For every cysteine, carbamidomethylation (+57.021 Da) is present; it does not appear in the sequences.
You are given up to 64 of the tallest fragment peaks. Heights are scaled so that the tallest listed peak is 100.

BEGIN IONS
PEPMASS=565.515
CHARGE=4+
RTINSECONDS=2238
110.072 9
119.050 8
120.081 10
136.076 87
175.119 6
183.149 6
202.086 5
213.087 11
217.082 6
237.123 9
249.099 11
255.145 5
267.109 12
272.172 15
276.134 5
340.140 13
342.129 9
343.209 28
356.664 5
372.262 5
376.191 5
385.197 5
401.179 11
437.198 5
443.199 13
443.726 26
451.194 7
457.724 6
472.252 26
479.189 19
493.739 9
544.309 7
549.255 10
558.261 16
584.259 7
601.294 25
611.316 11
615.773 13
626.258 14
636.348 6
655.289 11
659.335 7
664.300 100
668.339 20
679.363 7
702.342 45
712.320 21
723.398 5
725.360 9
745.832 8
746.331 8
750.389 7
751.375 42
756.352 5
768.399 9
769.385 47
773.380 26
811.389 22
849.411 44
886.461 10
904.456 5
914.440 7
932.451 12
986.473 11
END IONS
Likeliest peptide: DQ[Deamidated]RPLGTYPDEHFTEEAPR - 0.99
Mods: deamidation on Q2 | Formula: C98H143N27O35 | Residues the ladder does not order: D1-R3, P4-L5
What each peak is: 175.119 = y1 | 272.172 = y2 | 343.209 = y3 | 472.252 = y4 | 601.294 = y5 | 702.342 = y6 | 849.411 = y7 | 986.473 = y8 | 493.739 = y8^2+ | 558.261 = y9^2+ | 615.773 = y10^2+ | 664.300 = y11^2+ | 443.199 = y11^3+ | 745.832 = y12^2+ | 401.179 = b3 | 611.316 = b5 | 668.339 = b6 | 769.385 = b7 | 385.197 = b7^2+ | 932.451 = b8 | 255.145 = y2-NH3 | 549.255 = y9-H2O^2+ | 655.289 = y11-H2O^2+ | 751.375 = b7-H2O | 376.191 = b7-H2O^2+ | 914.440 = b8-H2O | 457.724 = b8-H2O^2+ | 217.082 = a2 | 904.456 = a8 | 213.087 = int PD | 249.099 = int EH-H2O | 267.109 = int EH | 342.129 = int PDE | 479.189 = int PDEH | 626.258 = int PDEHF | 110.072 = Imm-H | 120.081 = Imm-F | 136.076 = Imm-Y | 746.331 = y12^2+ M+1

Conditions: Taxonomy: Homo sapiens. Fragmentation = HCD.